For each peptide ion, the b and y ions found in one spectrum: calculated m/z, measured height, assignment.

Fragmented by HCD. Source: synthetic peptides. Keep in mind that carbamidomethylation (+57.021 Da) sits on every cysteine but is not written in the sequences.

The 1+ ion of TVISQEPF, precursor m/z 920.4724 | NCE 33
  263.1390 100 (y2)
  201.1234 85 (b2)
  314.2074 27 (b3)
  166.0863 19 (y1)
  658.3406 18 (b6)
  401.2395 11 (b4)
  392.1816 7 (y3)
  529.2980 7 (b5)

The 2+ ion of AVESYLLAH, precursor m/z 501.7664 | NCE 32
  156.0768 100 (y1)
  227.1139 96 (y2)
  832.4199 76 (y7)
  171.1128 66 (b2)
  703.3774 64 (y6)
  340.1979 51 (y3)
  453.2820 35 (y4)
  616.3453 25 (y5)

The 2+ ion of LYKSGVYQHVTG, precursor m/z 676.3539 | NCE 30
  538.7798 100 (b9²⁺)
  538.2802 56 (y10²⁺)
  947.4581 54 (y9)
  588.3140 35 (b10²⁺)
  413.2143 31 (y4)
  1075.5531 30 (y10)
  1076.5524 26 (b9)
  939.4935 25 (b8)
  277.1547 22 (b2)
  492.2816 19 (b4)
  619.8118 19 (y11²⁺)
  860.4261 19 (y8)
  704.3362 18 (y6)
  177.0870 13 (y2)
  638.8379 12 (b11²⁺)
  648.3715 10 (b6)
  541.2729 8 (y5)
  276.1554 7 (y3)
  405.2496 7 (b3)
  811.4349 5 (b7)
  549.3031 4 (b5)
  803.4046 4 (y7)
  470.2504 3 (b8²⁺)
  1175.6207 3 (b10)
  1238.6165 3 (y11)

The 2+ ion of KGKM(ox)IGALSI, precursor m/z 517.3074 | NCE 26
  219.1339 100 (y2)
  815.4808 89 (b8)
  451.7600 67 (b9²⁺)
  408.2440 44 (b8²⁺)
  132.1019 22 (y1)
  702.3967 22 (b7)
  902.5128 22 (b9)
  574.3381 11 (b5)
  905.5125 11 (y9)

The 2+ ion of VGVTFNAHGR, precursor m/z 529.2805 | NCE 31
  802.3954 100 (y7)
  701.3478 60 (y6)
  401.7014 44 (y7²⁺)
  554.2794 42 (y5)
  479.7463 35 (y9²⁺)
  958.4854 22 (y9)
  157.0972 20 (b2)
  232.1404 16 (y2)
  451.2356 16 (y8²⁺)
  440.2365 15 (y4)
  369.1993 13 (y3)
  175.1190 10 (y1)
  256.1656 9 (b3)
  357.2133 9 (b4)
  901.4639 9 (y8)
  351.1775 8 (y6²⁺)
  277.6433 4 (y5²⁺)

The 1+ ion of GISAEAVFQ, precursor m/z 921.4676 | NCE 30
  294.1448 100 (y2)
  529.2617 85 (b6)
  458.2245 64 (b5)
  628.3301 59 (b7)
  147.0764 34 (y1)
  171.1128 22 (b2)
  258.1448 20 (b3)
  329.1819 20 (b4)

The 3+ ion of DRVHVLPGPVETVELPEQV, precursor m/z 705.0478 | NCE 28
  764.9095 100 (b14²⁺)
  821.4516 44 (b15²⁺)
  720.4152 43 (b6)
  472.2402 38 (y4)
  650.8541 23 (b12²⁺)
  700.3882 20 (b13²⁺)
  246.1448 18 (y2)
  607.3311 15 (b5)
  600.3302 12 (b11²⁺)
  934.4993 9 (b17²⁺)
  118.0863 6 (y1)
  535.8089 5 (b10²⁺)
  585.3243 5 (y5)
  998.5286 5 (b18²⁺)
  508.2627 4 (b4)
  360.7112 3 (b6²⁺)
  437.7483 3 (b8²⁺)
  874.4894 3 (b8)
  1070.6106 3 (b10)
  1199.6531 3 (b11)
  304.1692 2 (b5²⁺)
  371.2037 2 (b3)
  375.1874 2 (y3)
  869.9780 2 (b16²⁺)
  813.4352 1 (y7)